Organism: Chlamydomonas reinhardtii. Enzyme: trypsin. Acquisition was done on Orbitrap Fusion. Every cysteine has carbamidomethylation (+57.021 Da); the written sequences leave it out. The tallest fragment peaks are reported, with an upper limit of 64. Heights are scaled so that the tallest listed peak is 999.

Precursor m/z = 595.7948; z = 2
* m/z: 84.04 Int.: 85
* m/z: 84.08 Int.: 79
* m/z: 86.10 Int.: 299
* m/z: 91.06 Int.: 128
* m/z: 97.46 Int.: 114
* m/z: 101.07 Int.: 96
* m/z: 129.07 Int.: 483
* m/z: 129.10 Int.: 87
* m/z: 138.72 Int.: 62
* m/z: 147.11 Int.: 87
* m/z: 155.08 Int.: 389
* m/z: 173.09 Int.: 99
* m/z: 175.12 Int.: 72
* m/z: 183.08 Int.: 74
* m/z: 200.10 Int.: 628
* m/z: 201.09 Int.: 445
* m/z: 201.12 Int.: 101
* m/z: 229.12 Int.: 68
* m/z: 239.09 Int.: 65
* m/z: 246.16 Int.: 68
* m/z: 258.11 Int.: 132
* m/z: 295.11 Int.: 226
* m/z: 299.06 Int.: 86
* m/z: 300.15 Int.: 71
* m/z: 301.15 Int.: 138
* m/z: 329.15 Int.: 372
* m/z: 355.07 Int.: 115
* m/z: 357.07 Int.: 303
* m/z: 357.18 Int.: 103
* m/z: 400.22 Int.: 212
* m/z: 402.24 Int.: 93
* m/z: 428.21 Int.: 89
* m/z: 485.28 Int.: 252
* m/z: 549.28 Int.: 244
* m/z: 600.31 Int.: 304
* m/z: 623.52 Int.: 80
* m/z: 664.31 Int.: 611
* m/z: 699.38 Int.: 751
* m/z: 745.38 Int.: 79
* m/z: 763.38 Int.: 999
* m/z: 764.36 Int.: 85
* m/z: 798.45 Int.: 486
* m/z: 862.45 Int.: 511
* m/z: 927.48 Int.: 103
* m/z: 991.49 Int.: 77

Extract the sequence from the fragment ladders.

Precursor record: m/z 595.7948 | charge 2+ | neutral mass 1189.575 Da.

y-ion ladder, read starting at the C-terminus, from H2O plus a proton (19.018):
y1 175.12: +156.10 = R
y2 246.16: +71.04 = A
y4 402.24: +156.08 = possibly G + V (order not shown)
y5 549.28: +147.04 = M(+15.99)
y6 664.31: +115.03 = D
y7 763.38: +99.07 = V
y8 862.45: +99.07 = V
y9 991.49: +129.04 = E
Step from the final y ion to the whole peptide (MH+): 199.09 = possibly A + Q (order not shown)

b ions in order from the N-terminus, measured from a proton (1.007):
b 129.07: +128.06 = possibly Q, or A + G (order not shown)
b 200.10: +71.03 = A
b 329.15: +129.05 = E
b 428.21: +99.06 = V

These steps get as far as <128.06>AEVVDM(ox)<156.08>AR, leaving the gaps open.

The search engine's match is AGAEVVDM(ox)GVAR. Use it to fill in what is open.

AG accounts for the 128.06 gap (calc. 128.059).
GV accounts for the 156.08 gap (calc. 156.090).
Peptide mass: 1189.576 Da (calculated).

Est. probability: 99%
Peak annotations: imm E-18 = 84.04, a2 = 101.07, b2 = 129.07, internal AE-28 = 173.09, y1 = 175.12, internal AE-18 = 183.08, b3 = 200.10, internal AE = 201.09, y2 = 246.16, internal GAE = 258.11, internal AEV = 300.15, a4 = 301.15, b4 = 329.15, internal GAEV = 357.18, a5 = 400.22, y4 = 402.24, b5 = 428.21, y5-64 = 485.28, y5 = 549.28, y6-64 = 600.31, y6 = 664.31, y7-64 = 699.38, y7 = 763.38, y8-64 = 798.45, y8 = 862.45, y9-64 = 927.48, y9 = 991.49